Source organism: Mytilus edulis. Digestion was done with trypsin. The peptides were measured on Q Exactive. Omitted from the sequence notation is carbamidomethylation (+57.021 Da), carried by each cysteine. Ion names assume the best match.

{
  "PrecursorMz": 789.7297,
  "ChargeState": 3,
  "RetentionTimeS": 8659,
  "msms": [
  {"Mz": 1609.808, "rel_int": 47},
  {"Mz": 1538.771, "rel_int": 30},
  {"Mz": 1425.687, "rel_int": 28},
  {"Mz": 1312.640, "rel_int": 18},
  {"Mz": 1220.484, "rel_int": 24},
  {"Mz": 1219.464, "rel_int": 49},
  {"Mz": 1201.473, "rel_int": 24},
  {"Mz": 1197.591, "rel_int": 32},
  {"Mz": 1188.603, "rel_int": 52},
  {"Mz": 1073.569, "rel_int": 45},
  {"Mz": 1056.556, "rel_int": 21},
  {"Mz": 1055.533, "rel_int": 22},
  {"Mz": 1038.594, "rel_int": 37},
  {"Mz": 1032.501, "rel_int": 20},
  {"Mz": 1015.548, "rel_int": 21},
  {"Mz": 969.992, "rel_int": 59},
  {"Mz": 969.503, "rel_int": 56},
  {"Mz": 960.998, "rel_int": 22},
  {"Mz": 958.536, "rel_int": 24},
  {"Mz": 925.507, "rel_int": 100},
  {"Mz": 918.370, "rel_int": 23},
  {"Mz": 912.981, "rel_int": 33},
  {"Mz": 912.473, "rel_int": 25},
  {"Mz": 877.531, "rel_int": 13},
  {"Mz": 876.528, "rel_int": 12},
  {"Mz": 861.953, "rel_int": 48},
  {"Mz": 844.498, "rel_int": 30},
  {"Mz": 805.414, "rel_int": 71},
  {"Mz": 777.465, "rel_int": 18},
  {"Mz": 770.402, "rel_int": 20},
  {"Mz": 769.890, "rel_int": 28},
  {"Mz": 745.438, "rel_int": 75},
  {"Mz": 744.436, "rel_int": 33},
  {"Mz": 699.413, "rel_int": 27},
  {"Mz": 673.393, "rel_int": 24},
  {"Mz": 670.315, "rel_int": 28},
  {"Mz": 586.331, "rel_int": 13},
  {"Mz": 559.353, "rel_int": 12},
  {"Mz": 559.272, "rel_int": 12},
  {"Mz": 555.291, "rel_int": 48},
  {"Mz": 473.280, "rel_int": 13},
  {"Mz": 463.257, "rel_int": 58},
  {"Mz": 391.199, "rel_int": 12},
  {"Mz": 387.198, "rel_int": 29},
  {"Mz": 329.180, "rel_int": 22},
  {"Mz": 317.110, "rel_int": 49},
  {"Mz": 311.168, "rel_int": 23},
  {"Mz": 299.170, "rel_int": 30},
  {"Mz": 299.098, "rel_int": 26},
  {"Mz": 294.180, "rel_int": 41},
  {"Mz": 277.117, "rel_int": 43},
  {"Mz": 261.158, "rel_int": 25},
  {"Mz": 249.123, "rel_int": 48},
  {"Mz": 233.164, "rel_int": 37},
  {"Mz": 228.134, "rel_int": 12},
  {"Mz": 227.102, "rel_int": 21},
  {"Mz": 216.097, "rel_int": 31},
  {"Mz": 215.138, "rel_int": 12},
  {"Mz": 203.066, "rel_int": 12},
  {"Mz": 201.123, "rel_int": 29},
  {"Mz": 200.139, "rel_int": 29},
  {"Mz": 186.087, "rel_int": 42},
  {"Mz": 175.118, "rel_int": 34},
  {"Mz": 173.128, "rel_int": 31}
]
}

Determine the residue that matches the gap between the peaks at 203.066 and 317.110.
Spacing 114.044 -> asparagine (N), residue mass 114.043.

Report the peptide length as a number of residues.
The peptide has 20 residues.

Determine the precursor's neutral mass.
Subtract 1.00728 from the m/z and multiply the result by 3: 2366.167 Da.

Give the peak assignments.
203.07 b2
294.18 y2
299.10 b3-H2O
311.17 internal-INT-H2O
317.11 b3
329.18 internal-INT
391.20 y3-NH3
555.29 y4
670.32 y5
769.89 y12++
805.41 y13++
861.95 y14++
912.47 y15++
912.98 y15++ isotope
961.00 y16-NH3++
969.50 y16++
1197.59 y9
1312.64 y10
1425.69 y11
1538.77 y12
1609.81 y13

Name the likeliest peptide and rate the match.
DSNINTIALLDERLEDFNFK, probability 99%